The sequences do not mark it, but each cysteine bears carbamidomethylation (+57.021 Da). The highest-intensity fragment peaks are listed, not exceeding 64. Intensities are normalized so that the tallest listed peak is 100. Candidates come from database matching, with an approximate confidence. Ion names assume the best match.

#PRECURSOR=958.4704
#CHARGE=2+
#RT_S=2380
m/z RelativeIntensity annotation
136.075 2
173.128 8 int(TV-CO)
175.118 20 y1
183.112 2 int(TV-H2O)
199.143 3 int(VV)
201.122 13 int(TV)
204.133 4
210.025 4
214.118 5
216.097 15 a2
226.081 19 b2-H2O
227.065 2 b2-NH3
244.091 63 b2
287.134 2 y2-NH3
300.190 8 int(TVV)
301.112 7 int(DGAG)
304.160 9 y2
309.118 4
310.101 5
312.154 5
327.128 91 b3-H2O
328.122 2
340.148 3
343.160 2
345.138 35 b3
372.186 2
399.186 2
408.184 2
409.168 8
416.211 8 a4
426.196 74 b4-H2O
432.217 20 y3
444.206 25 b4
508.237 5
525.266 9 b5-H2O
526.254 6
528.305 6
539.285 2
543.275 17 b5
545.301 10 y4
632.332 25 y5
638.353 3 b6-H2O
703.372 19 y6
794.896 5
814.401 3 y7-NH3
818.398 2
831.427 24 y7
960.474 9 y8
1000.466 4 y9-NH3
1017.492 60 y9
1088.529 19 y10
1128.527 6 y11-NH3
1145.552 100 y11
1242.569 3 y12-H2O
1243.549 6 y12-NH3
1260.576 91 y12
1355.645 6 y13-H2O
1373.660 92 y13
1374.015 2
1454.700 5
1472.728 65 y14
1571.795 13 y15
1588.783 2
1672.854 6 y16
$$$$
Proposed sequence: NETVVLDGAGEQASIQER
Confidence: 0.99
Close rivals: none
Mods: none | Calculated mass: 1914.9283 Da | Mass error: -1.1 ppm | Cleavages seen: 16 of 17 | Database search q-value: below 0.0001 | From protein: Mitochondria-targeted chaperonin (CPN60_1, B7FQ72) | Position in protein: 352-369 | Precursor neutral mass: 1914.926 Da | Order taken from the database: N1-E2

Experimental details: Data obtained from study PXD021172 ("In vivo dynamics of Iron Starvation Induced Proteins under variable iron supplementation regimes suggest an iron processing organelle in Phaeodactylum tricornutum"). The analysed material came from Phaeodactylum tricornutum. Sample details: material: cells. Digestion: trypsin. Data acquired on Q Exactive Plus.